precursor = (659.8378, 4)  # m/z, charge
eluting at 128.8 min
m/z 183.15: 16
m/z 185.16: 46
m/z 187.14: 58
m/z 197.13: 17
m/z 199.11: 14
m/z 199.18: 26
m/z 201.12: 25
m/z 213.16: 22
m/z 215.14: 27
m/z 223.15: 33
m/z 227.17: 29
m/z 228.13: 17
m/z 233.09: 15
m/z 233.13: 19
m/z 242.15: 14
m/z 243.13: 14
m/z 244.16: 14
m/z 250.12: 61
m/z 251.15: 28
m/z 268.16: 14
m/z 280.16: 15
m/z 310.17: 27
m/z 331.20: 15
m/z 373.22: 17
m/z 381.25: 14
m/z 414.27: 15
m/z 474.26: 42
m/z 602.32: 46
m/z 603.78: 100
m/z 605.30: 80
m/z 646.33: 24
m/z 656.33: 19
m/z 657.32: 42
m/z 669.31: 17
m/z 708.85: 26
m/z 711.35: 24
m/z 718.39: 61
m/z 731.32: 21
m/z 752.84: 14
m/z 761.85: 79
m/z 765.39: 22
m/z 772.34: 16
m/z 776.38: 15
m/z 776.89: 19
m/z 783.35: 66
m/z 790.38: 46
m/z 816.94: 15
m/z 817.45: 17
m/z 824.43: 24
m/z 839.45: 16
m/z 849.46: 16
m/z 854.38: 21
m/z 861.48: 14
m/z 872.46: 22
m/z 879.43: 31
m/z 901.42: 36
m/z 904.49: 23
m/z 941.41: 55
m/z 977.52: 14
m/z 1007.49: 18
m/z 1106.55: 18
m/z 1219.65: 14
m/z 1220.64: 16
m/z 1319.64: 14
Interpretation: HIMDQRPLEESEGPISVIMTPTR
ID confidence: high, 90%
Chemical formula: C112H186N32O37S2
Calculated monoisotopic mass: 2635.3098 Da
Share of listed intensity explained: 26%
Backbone bonds with an ion: 8 of 22
Protein's organism: Sparus aurata
Stretches of unproven order: H1-I2, M3-G13, P14-I15, P21-R23
Fragment ions:
m/z 183.15: 16 n/a
m/z 185.16: 46 n/a
m/z 187.14: 58 n/a
m/z 197.13: 17 n/a
m/z 199.11: 14 n/a
m/z 199.18: 26 n/a
m/z 201.12: 25 n/a
m/z 213.16: 22 n/a
m/z 215.14: 27 n/a
m/z 223.15: 33 a2
m/z 227.17: 29 n/a
m/z 228.13: 17 n/a
m/z 233.09: 15 n/a
m/z 233.13: 19 n/a
m/z 242.15: 14 n/a
m/z 243.13: 14 n/a
m/z 244.16: 14 n/a
m/z 250.12: 61 n/a
m/z 251.15: 28 b2
m/z 268.16: 14 int(GPI)
m/z 280.16: 15 n/a
m/z 310.17: 27 n/a
m/z 331.20: 15 n/a
m/z 373.22: 17 y3
m/z 381.25: 14 n/a
m/z 414.27: 15 n/a
m/z 474.26: 42 y4
m/z 602.32: 46 n/a
m/z 603.78: 100 n/a
m/z 605.30: 80 y5
m/z 646.33: 24 n/a
m/z 656.33: 19 n/a
m/z 657.32: 42 n/a
m/z 669.31: 17 n/a
m/z 708.85: 26 n/a
m/z 711.35: 24 n/a
m/z 718.39: 61 y6
m/z 731.32: 21 n/a
m/z 752.84: 14 b13-18^2
m/z 761.85: 79 b13^2
m/z 765.39: 22 n/a
m/z 772.34: 16 n/a
m/z 776.38: 15 n/a
m/z 776.89: 19 n/a
m/z 783.35: 66 n/a
m/z 790.38: 46 n/a
m/z 816.94: 15 n/a
m/z 817.45: 17 y7
m/z 824.43: 24 n/a
m/z 839.45: 16 n/a
m/z 849.46: 16 n/a
m/z 854.38: 21 n/a
m/z 861.48: 14 n/a
m/z 872.46: 22 n/a
m/z 879.43: 31 n/a
m/z 901.42: 36 b16-18^2
m/z 904.49: 23 y8
m/z 941.41: 55 n/a
m/z 977.52: 14 n/a
m/z 1007.49: 18 b18-18^2
m/z 1106.55: 18 n/a
m/z 1219.65: 14 n/a
m/z 1220.64: 16 n/a
m/z 1319.64: 14 n/a

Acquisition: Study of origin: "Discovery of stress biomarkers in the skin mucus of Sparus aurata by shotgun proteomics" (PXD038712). Species sampled: Sparus aurata. Proteolysis was carried out with trypsin. Instrument of acquisition: Q Exactive.